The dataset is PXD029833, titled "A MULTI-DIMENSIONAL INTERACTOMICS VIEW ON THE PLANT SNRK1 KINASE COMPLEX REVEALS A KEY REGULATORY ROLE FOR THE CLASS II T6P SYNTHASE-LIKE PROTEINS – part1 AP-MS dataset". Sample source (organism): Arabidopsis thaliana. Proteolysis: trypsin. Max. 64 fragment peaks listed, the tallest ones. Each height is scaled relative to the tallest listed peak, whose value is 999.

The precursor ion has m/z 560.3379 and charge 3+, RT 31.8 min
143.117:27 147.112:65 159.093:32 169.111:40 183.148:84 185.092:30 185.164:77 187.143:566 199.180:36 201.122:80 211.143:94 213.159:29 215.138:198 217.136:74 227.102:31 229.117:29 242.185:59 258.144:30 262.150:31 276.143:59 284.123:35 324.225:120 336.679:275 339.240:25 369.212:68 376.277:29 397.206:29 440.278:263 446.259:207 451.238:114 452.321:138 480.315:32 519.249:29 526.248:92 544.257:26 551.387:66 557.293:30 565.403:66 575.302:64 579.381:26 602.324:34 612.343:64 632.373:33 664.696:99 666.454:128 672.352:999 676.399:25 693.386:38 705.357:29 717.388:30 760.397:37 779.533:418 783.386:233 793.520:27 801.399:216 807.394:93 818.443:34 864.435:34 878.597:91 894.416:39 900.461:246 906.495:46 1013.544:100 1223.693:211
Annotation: 147.112 is y1, 183.148 is int PL-CO, 185.164 is int LV-CO, 187.143 is a2, 201.122 is int VE-CO, 211.143 is int PL, 213.159 is int LV, 215.138 is b2, 227.102 is int EP, 229.117 is int VE, 242.185 is int IK, 258.144 is y2-H2O, 284.123 is int PEG, 324.225 is int PLL, 336.679 is y6++, 339.240 is int IKP, 397.206 is int PEGL, 446.259 is y4, 452.321 is int IIKP, 526.248 is int PEGLE, 557.293 is y5-H2O, 575.302 is y5, 612.343 is y11++, 666.454 is b6, 672.352 is y6, 676.399 is y12++, 779.533 is b7, 783.386 is y7-H2O, 801.399 is y7, 878.597 is b8, 900.461 is y8, 1013.544 is y9, 1223.693 is y11
First choice: TIIKPLLVEPEGLEK
Conf.: 0.99
Modified residues: none | Monoisotopic mass: 1677.9917 Da | Error: +0.1 ppm | Explained intensity: 76% | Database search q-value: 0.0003 | From protein: Alpha-2-macroglobulin (A2M, Q7SIH1) | Residues: 899-913 | Species: Bos taurus | Stretches of unproven order: T1-I2, P5-L6, G12-E14